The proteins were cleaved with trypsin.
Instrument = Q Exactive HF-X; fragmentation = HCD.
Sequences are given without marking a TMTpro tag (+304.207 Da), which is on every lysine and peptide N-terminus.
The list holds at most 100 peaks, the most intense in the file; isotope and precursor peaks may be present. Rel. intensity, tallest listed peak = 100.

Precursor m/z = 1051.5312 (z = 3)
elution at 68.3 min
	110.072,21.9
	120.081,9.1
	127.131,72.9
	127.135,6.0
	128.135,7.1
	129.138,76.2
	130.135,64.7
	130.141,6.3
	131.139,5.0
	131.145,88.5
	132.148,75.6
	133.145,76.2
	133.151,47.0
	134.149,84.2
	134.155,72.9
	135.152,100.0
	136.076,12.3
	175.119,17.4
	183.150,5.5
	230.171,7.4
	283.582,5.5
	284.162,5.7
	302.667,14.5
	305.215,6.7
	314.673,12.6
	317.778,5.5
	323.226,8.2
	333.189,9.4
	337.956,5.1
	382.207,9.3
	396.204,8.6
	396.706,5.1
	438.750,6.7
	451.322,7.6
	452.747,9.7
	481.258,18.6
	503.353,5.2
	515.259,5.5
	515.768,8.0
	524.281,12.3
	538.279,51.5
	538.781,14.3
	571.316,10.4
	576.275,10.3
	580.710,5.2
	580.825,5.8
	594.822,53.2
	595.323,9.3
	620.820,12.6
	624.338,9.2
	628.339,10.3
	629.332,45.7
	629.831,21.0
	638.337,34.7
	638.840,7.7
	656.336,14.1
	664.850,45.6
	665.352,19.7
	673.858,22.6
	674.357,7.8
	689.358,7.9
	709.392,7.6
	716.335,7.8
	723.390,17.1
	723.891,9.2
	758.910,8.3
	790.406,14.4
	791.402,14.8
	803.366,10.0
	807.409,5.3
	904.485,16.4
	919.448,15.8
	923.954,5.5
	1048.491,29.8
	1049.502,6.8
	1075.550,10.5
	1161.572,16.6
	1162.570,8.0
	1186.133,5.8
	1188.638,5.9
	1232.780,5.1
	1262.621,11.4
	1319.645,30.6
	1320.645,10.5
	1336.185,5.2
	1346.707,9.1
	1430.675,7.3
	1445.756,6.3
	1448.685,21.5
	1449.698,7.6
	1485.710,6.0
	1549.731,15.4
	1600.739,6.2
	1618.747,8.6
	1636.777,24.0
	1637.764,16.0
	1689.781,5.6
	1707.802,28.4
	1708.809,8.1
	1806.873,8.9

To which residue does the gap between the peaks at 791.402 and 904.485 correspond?
The match is leucine or isoleucine (L/I): gap 113.083, residue mass 113.084.

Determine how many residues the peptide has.
27 amino acid residues.

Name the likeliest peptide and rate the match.
EHGYLGNLSAVASTEGTIEETLNEASR
Reliability: secure, 99%

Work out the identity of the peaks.
  175.12 y1
  333.19 y3
  576.28 y5
  689.36 y6
  790.41 y7
  919.45 y8
  1048.49 y9
  1161.57 y10
  1262.62 y11
  1319.65 y12
  1448.69 y13
  1549.73 y14
  1636.78 y15
  1707.80 y16
  1806.87 y17
  571.32 b2
  628.34 b3
  314.67 b3^2+
  791.40 b4
  396.20 b4^2+
  904.49 b5
  452.75 b5^2+
  481.26 b6^2+
  1075.55 b7
  538.28 b7^2+
  1188.64 b8
  594.82 b8^2+
  638.34 b9^2+
  1346.71 b10
  673.86 b10^2+
  723.39 b11^2+
  758.91 b12^2+
  1430.68 y13-H2O
  716.34 y13-NH3^2+
  1618.75 y15-H2O
  1689.78 y16-H2O
  629.33 b9-H2O^2+
  664.85 b10-H2O^2+
  110.07 imm(H)
  136.08 imm(Y)
  305.22 cleaved tag
  127.13 reporter ion
  127.14 reporter ion
  128.14 reporter ion
  129.14 reporter ion
  130.14 reporter ion
  130.14 reporter ion
  131.14 reporter ion
  131.15 reporter ion
  132.15 reporter ion
  133.15 reporter ion
  133.15 reporter ion
  134.15 reporter ion
  134.16 reporter ion
  135.15 reporter ion
  396.71 b4^2+ isotope
  538.78 b7^2+ isotope
  595.32 b8^2+ isotope
  629.83 b9-H2O^2+ isotope
  638.84 b9^2+ isotope
  665.35 b10-H2O^2+ isotope
  674.36 b10^2+ isotope
  723.89 b11^2+ isotope
  1049.50 y9 isotope
  1162.57 y10 isotope
  1320.65 y12 isotope
  1449.70 y13 isotope
  1708.81 y16 isotope

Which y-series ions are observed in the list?
y1, y3, y5, y6, y7, y8, y9, y10, y11, y12, y13, y14, y15, y16 and y17.

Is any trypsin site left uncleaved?
No missed sites.